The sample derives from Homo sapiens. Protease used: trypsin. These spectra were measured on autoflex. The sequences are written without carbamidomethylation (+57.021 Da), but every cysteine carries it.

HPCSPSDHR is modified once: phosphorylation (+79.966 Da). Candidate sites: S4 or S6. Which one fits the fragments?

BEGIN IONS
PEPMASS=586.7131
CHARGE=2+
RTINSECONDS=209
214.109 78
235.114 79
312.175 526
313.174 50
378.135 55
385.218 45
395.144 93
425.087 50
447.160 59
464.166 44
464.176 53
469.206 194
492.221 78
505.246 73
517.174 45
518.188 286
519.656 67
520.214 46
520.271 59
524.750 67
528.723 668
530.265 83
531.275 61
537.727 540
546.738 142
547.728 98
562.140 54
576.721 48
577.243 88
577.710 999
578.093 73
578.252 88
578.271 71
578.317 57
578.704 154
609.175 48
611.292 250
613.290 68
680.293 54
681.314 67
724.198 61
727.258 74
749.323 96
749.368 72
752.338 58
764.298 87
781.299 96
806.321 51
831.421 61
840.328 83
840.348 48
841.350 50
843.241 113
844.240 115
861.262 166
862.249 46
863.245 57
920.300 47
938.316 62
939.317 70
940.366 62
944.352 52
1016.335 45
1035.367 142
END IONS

The modified site is S4, giving HPCS(ph)PSDHR. Ion evidence (b4+ at 562.140 and y5+ at 611.292) fits S4, not S6.

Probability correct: 99%
Annotation: 577.710 [p-H2O++] | 537.727 [p-H3PO4++] | 312.175 [y2+] | 518.188 [y8++] | 611.292 [y5+] | 469.206 [y8-H3PO4++] | 861.262 [b7+] | 1035.367 [y8+] | 844.240 [b7-H2O+ iso1] | 843.241 [b7-H2O+] | 395.144 [b3+] | 939.317 [y7+ iso1] | 938.316 [y7+] | 724.198 [internal PCS(ph)PSD] | 562.140 [b4+] | 464.176 [b4-H3PO4+] | 425.087 [internal PCS(ph)] | 841.350 [y7-H3PO4+ iso1] | 840.348 [y7-H3PO4+] | 609.175 [internal PCS(ph)PS] | 920.300 [y7-H2O+]